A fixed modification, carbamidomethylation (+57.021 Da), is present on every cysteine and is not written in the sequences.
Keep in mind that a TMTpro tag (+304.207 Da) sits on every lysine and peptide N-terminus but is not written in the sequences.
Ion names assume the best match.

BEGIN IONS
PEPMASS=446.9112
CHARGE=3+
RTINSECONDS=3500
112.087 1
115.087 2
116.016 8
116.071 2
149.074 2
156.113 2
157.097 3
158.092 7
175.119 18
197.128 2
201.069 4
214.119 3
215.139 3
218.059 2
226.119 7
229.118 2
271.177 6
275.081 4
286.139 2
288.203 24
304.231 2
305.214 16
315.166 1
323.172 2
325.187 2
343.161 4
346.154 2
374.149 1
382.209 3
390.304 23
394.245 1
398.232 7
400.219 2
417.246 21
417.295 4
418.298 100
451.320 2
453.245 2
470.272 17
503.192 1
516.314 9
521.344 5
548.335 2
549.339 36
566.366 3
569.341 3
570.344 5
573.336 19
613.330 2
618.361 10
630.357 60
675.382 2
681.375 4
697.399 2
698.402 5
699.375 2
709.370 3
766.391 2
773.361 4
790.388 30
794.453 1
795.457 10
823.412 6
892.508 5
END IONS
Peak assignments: 175.119 y_1; 288.203 y_2; 417.246 y_3; 516.314 y_4; 573.336 y_5; 630.357 y_6; 790.388 y_7; 418.298 b_1; 549.339 b_2; 709.370 b_3; 766.391 b_4; 823.412 b_5; 158.092 y_1-NH3; 271.177 y_2-NH3; 400.219 y_3-NH3; 613.330 y_6-NH3; 773.361 y_7-NH3; 390.304 a_1; 521.344 a_2; 681.375 a_3; 157.097 internal-GV; 214.119 internal-GGV; 218.059 internal-CG; 229.118 internal-VE; 275.081 internal-CGG; 286.139 internal-GVE; 343.161 internal-GGVE; 374.149 internal-CGGV; 112.087 immonium R-NH3; 305.214 tag ion
ID: LMCGGVEIR
How sure: 0.99
Molecular formula: C50[13C]7H100N14[15N]2O16S2 | Calculated monoisotopic mass: 1337.7120 Da | Cleavages seen: 8 of 8 | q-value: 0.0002 | From protein: Synaptojanin-1 (Synj1, Q62910) | Neutral mass: 1337.712 Da

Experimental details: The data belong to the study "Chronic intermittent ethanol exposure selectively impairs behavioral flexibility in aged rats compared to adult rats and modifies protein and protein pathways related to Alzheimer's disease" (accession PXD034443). Derived from Rattus norvegicus. Experimental condition: material: hippocampus; time: aged (70 weeks old at start); tmt mix: ethanol gavage and water gavage rats; fraction: 6. Proteins were digested with trypsin. The experiment used Q Exactive HF as its mass spectrometer.